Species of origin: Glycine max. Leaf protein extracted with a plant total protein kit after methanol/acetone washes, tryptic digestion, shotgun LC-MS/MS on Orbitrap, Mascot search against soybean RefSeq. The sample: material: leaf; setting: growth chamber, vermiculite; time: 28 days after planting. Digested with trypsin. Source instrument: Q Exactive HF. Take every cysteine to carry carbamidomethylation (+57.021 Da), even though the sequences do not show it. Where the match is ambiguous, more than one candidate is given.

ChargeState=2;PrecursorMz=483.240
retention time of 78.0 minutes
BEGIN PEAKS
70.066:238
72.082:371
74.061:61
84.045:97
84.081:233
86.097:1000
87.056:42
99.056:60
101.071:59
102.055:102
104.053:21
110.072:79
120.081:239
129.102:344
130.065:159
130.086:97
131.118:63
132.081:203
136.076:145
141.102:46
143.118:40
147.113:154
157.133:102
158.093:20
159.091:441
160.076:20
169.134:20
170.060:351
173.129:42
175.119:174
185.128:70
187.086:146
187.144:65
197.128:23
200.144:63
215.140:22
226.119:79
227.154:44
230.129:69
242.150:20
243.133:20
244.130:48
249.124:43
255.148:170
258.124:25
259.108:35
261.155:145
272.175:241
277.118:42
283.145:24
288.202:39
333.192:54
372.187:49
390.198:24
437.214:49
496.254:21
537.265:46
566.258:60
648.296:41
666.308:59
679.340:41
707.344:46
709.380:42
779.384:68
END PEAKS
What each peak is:
147.11 → y1
261.16 → y2
390.20 → y3
537.27 → y4
666.31 → y5
129.10 → y1-H2O
130.09 → y1-NH3
244.13 → y2-NH3
372.19 → y3-H2O
648.30 → y5-H2O
272.18 → a2
84.05 → E-H2O immonium
84.08 → K-NH3 immonium
86.10 → L/I immonium
87.06 → N immonium
102.06 → E immonium
120.08 → F immonium
159.09 → W immonium
Peptide: WIEFENK - 99%
Modifications: none; Chemical formula: C46H64N10O13; Bond coverage: 5 of 6; Taxon: Glycine max; Order not shown by the fragments: W1-I2